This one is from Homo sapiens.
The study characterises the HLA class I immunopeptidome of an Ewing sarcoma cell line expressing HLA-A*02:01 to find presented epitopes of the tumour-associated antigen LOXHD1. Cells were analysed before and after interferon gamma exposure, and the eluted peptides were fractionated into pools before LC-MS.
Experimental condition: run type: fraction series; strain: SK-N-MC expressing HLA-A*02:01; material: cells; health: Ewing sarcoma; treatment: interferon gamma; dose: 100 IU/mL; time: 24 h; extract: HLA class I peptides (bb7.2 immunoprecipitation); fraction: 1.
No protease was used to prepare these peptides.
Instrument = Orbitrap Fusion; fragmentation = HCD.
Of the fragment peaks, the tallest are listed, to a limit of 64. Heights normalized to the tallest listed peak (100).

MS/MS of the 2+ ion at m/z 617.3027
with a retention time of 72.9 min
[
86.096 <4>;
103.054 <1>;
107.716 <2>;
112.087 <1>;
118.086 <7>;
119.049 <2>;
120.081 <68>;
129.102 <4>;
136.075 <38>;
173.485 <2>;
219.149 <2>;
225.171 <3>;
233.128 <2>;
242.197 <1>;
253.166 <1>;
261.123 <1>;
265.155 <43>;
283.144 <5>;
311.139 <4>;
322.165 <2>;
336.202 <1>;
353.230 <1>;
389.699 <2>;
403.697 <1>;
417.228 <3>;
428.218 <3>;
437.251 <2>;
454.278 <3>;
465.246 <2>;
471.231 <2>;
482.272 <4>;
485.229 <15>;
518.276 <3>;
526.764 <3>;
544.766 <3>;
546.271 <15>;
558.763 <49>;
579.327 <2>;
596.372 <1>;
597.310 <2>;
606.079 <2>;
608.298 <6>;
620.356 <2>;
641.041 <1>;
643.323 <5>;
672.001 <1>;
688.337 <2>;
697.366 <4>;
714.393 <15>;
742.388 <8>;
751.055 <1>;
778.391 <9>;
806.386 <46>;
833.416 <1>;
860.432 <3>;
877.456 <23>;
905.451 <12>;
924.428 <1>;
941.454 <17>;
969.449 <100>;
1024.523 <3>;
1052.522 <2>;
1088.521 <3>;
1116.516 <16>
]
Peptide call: RLM[Oxidation]EPYYFV
How sure: 0.99
Calculated mass: 1232.5900 Da; Precursor error: +0.7 ppm; Share of listed intensity explained: 84%; Bond coverage: 6 of 8; Organism: Homo sapiens; Measured neutral mass: 1232.591 Da; Order not shown by the fragments: R1-M3
Peaks accounted for: 86.096 (Imm-L/I), 112.087 (Imm-R-NH3), 118.086 (y(1)), 120.081 (Imm-F), 136.075 (Imm-Y), 233.128 (PY-CO internal), 242.197 (a(2)), 253.166 (b(2)-NH3), 261.123 (PY internal), 265.155 (y(2)), 283.144 (YF-CO internal), 311.139 (YF internal), 322.165 (b(5)++), 353.230 (b(3)-CH4SO), 403.697 (b(6)++), 417.228 (b(3)), 428.218 (y(3)), 482.272 (b(4)-CH4SO), 485.229 (b(7)++), 518.276 (a(4)), 546.271 (b(4)), 558.763 (b(8)++), 579.327 (b(5)-CH4SO), 608.298 (prec-H2O++), 643.323 (b(5)), 688.337 (y(5)), 742.388 (b(6)-CH4SO), 778.391 (a(6)), 806.386 (b(6)), 905.451 (b(7)-CH4SO), 941.454 (a(7)), 969.449 (b(7)), 1052.522 (b(8)-CH4SO), 1088.521 (a(8)), 1116.516 (b(8))